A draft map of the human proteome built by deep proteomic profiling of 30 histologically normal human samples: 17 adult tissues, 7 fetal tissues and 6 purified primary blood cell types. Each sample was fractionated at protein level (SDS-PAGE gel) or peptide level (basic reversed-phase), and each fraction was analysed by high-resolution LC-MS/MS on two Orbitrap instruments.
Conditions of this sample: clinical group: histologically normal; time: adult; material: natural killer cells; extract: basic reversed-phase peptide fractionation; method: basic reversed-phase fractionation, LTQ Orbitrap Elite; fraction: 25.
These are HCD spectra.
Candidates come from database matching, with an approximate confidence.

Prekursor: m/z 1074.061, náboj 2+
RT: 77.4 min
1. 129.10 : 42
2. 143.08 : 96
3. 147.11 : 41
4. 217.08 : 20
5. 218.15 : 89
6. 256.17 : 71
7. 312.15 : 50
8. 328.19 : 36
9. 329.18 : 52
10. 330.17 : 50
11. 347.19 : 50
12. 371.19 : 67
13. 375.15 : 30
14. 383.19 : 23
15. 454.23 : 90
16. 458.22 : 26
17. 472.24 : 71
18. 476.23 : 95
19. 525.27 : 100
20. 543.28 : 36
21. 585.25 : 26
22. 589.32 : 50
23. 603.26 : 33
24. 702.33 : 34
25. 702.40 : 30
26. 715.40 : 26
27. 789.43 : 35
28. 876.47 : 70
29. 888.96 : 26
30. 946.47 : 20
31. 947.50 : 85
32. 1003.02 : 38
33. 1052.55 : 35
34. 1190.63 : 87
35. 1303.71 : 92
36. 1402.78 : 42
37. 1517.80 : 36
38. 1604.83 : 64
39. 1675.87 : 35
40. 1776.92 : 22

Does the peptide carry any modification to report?
Yes, it bears carbamylation on the N-terminus.

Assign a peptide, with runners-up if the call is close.
[+43.0058]-VLDTASDVLDKASSLIEEAK, probability 99%

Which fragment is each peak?
- y1, 147.11
- y2, 218.15
- y3, 347.19
- y4, 476.23
- y5, 589.32
- y6, 702.40
- y7, 789.43
- y8, 876.47
- y9, 947.50
- y11, 1190.63
- y12, 1303.71
- y13, 1402.78
- y14, 1517.80
- y15, 1604.83
- y16, 1675.87
- y17, 1776.92
- y17++, 888.96
- y18++, 946.47
- y19++, 1003.02
- b1, 143.08
- b2, 256.17
- b3, 371.19
- b4, 472.24
- b5, 543.28
- y1-H2O, 129.10
- y3-H2O, 329.18
- y3-NH3, 330.17
- y4-H2O, 458.22
- b4-H2O, 454.23
- b5-H2O, 525.27
- internal DT, 217.08
- internal DVL, 328.19
- internal DTAS, 375.15

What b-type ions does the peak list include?
b1, b2, b3, b4 and b5.

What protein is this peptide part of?
Talin-1 (TLN1, Q9Y490), residues 1151 to 1170.

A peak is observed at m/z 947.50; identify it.
The peak at m/z 947.50 is y9: the last 9 residues (ASSLIEEAK), charge 1+.